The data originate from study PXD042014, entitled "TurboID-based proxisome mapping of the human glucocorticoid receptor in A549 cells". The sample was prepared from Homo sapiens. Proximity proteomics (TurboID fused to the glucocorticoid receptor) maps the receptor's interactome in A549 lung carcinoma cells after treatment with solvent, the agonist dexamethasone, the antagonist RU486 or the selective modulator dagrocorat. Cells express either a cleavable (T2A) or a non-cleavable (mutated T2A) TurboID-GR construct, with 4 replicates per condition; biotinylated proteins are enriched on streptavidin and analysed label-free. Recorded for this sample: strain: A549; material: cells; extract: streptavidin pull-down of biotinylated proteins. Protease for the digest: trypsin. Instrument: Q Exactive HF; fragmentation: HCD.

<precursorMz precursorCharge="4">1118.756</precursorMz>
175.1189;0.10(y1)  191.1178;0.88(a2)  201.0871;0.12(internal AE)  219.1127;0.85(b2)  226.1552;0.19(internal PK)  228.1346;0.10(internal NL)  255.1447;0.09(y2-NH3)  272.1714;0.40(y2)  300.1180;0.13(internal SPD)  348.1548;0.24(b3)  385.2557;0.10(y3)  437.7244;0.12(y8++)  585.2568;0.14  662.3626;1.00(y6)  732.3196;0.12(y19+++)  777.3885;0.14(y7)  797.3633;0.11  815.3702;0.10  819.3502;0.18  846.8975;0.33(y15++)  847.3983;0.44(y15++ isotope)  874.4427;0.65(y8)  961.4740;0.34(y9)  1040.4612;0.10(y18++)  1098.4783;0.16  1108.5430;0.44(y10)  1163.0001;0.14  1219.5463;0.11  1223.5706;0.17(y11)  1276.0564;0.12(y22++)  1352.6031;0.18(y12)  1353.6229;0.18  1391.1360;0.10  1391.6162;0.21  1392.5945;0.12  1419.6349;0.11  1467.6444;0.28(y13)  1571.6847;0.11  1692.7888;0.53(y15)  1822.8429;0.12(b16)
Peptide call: FAESTEISELSHNFVMVNLEDEEEPKDEDFSPDGGYIPR
Conf.: 0.99
Molecular formula: C195H287N47O72S
Matched intensity: 82%
Cleavages seen: 18 of 38
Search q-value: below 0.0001
Organism: Homo sapiens
Order not fixed by the main ion series: F1-A2, S4-M16, N18-E20, P25-K26, G34-Y36